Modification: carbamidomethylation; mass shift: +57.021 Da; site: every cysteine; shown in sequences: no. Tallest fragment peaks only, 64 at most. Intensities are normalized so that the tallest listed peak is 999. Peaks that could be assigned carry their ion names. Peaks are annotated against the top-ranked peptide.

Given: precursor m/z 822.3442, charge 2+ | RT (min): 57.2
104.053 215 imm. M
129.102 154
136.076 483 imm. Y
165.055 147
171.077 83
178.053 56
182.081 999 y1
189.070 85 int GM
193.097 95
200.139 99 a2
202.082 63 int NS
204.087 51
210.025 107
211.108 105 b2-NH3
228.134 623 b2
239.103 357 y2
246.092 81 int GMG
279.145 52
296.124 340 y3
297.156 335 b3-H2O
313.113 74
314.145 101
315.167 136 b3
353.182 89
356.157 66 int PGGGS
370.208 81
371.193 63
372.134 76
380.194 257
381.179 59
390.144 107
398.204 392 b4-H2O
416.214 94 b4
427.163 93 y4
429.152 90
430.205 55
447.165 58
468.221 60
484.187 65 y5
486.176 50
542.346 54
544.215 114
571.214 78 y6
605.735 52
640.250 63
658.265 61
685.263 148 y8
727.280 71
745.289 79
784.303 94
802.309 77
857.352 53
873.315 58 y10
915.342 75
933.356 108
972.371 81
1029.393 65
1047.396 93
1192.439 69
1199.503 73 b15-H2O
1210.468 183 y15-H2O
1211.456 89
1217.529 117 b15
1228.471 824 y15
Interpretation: LNSTPGGGSGMGGSGMGGY, very high, 99%
Share of listed intensity explained: 65%
Bond coverage: 11 of 18
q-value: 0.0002
Observed mass: 1642.674 Da

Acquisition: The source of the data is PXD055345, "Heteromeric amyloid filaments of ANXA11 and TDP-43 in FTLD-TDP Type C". Sampled organism(s): Homo sapiens. Sarkosyl-insoluble filaments were extracted from cortex of individuals with FTLD-TDP Type C and analysed by chymotryptic peptide mass spectrometry. The aim was to identify the proteins that make up the filaments, including ANXA11 together with TDP-43. Runs are STAGE-tip peptide fractions from two individuals. The peptides result from digestion with chymotrypsin. Fragmentation by HCD; spectra measured on Q Exactive Plus.